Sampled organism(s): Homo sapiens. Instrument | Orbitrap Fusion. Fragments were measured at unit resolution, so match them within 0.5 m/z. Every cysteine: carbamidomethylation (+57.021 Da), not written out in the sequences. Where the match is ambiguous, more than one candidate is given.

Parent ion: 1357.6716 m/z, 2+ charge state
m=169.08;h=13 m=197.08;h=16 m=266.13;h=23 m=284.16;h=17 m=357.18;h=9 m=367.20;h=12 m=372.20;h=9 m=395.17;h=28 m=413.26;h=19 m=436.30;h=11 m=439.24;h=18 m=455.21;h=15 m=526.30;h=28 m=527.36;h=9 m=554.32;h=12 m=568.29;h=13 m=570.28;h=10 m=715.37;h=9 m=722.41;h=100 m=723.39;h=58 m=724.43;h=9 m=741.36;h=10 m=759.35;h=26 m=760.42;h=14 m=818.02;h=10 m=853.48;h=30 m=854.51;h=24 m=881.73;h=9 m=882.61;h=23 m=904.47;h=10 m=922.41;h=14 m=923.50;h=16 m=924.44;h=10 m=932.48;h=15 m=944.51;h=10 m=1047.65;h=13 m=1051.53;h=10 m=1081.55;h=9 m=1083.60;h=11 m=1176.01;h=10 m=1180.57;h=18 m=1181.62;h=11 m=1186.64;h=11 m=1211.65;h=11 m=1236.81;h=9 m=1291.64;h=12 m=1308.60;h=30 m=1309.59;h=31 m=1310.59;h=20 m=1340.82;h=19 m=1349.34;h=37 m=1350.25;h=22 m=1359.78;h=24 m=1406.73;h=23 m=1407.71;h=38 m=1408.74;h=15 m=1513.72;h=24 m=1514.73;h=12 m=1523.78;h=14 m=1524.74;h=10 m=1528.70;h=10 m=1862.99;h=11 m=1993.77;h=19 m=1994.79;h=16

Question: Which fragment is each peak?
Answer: y2 at 284.16; y3 at 413.26; y4 at 526.30; y6 at 722.41; y7 at 853.48; y9 at 1081.55; y11 at 1309.59; y12 at 1406.73; y19++ at 1176.01; b2 at 266.13; b6 at 759.35; b7 at 922.41; b8 at 1051.53; b9 at 1180.57; b10 at 1308.60; y3-H2O at 395.17; b6-H2O at 741.36; b7-H2O at 904.47; b10-NH3 or y11-H2O at 1291.64; y4 13C at 527.36; y6 13C at 723.39; b6 13C at 760.42; b9 13C at 1181.62; y11 13C at 1310.59

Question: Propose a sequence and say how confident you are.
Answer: EK[Label:13C(6)15N(2)]VWAHYEEQPVEEVMPVLEEK[Label:13C(6)15N(2)] (0.99)